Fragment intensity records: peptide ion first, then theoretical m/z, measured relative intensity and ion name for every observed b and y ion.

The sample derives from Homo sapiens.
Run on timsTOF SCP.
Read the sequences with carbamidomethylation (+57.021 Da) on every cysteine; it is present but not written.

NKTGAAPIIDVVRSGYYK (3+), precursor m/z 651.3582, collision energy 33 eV
243.145 (53) = b2
344.193 (77) = b3
600.325 (100) = y10++
640.341 (47) = b7
804.941 (54) = y15++
855.465 (77) = y16++
981.536 (55) = b10

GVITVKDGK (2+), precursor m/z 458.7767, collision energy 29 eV
204.134 (44) = y2
270.181 (44) = b3
319.161 (100) = y3
371.229 (49) = b4
447.256 (77) = y4
470.297 (21) = b5
546.325 (49) = y5
647.372 (59) = y6
713.419 (56) = b7
760.456 (69) = y7
770.441 (3) = b8

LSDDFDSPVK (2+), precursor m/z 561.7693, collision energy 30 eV
316.150 (8) = b3
430.266 (98) = y4
545.293 (69) = y5
692.361 (55) = y6
807.388 (100) = y7
922.415 (86) = y8
1009.447 (67) = y9

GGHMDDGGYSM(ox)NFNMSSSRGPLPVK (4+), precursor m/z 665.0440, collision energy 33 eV
343.234 (32) = y3
364.127 (39) = b8++
470.782 (44) = y9++
514.298 (37) = y10++
579.819 (40) = y11++
619.714 (27) = b12++
636.840 (60) = y12++
670.225 (9) = b7
710.374 (58) = y13++
727.246 (32) = b8
767.396 (100) = y14++
840.913 (36) = y15++
890.310 (18) = b9
977.342 (10) = b10

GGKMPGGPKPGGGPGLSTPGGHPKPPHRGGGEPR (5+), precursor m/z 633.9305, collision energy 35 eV
243.145 (34) = b3
272.172 (39) = y2
374.186 (100) = b4
481.749 (26) = y9++
515.257 (28) = y5
530.276 (26) = y10++
572.279 (27) = y6
616.814 (30) = b15++
642.850 (33) = y12++
711.379 (52) = y13++
739.890 (35) = y14++
768.401 (37) = y15++
810.429 (22) = b9
816.927 (38) = y16++
867.451 (39) = y17++
872.944 (17) = b21++
910.967 (51) = y18++
962.492 (14) = y9
996.020 (43) = y20++
1059.544 (12) = y10

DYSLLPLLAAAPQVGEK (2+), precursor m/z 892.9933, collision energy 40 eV
279.098 (38) = b2
366.130 (45) = b3
432.245 (41) = y4
479.214 (100) = b4
592.298 (66) = b5
657.357 (33) = y6
689.350 (26) = b6
728.394 (42) = y7
799.431 (36) = y8
802.435 (18) = b7
870.468 (57) = y9
915.519 (59) = b8
983.552 (8) = y10
986.556 (24) = b9
1057.593 (17) = b10
1193.689 (37) = y12

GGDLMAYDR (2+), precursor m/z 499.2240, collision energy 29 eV
230.077 (26) = b3
290.146 (62) = y2
343.161 (28) = b4
453.209 (29) = y3
524.246 (93) = y4
545.239 (34) = b6
655.287 (100) = y5
768.371 (39) = y6
883.398 (12) = y7